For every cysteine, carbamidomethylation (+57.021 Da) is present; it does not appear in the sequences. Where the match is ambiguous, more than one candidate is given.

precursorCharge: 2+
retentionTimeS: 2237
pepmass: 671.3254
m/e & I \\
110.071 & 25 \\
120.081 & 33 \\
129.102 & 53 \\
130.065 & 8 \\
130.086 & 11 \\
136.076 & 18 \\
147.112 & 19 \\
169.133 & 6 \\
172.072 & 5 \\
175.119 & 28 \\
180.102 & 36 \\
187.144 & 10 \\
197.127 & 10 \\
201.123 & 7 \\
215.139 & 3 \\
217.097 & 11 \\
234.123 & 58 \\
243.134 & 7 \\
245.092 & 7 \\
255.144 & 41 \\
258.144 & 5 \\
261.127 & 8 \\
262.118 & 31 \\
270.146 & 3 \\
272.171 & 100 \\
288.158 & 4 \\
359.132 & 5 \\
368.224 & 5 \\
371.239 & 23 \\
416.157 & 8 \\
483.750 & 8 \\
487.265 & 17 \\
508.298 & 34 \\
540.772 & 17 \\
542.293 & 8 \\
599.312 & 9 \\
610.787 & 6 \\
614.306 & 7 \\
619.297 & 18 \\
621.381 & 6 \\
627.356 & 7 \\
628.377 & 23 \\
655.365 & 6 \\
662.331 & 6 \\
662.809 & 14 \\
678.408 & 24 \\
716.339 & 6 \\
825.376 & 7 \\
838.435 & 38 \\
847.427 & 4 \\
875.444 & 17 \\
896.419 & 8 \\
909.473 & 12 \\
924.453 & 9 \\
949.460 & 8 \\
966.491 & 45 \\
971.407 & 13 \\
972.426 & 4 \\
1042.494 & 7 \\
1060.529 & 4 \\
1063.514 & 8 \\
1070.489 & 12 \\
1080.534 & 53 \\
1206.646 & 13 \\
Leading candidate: NFNGACGIHVPR, very high
Elemental formula: C57H88N20O16S | Monoisotopic mass: 1340.6408 Da | Precursor mass error: -3.4 ppm | Protein's organism: Nasonia vitripennis | Neutral mass: 1340.636 Da
Annotation: {"Imm-H": 110.071, "Imm-F": 120.081, "internal-VP-CO": 169.133, "internal-NG": 172.072, "y1": 175.119, "internal-VP": 197.127, "a2": 234.123, "b2-NH3": 245.092, "y2-NH3": 255.144, "b2": 262.118, "y2": 272.171, "b3-NH3": 359.132, "y3": 371.239, "b4-NH3": 416.157, "y9(2+)": 483.750, "y4": 508.298, "y10(2+)": 540.772, "y11(2+)": 614.306, "y5": 621.381, "parent-NH3(2+)": 662.809, "y6": 678.408, "y7": 838.435, "y8": 909.473, "y9-NH3": 949.460, "y9": 966.491, "b9": 971.407, "a10": 1042.494, "y10-NH3": 1063.514, "b10": 1070.489, "y10": 1080.534}

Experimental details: The biological source of the sample is Nasonia vitripennis. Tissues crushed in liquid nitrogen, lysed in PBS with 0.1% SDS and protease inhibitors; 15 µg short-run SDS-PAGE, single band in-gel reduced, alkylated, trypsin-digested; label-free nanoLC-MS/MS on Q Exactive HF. Digestion of the proteins employed trypsin. MS/MS acquired on Q Exactive HF.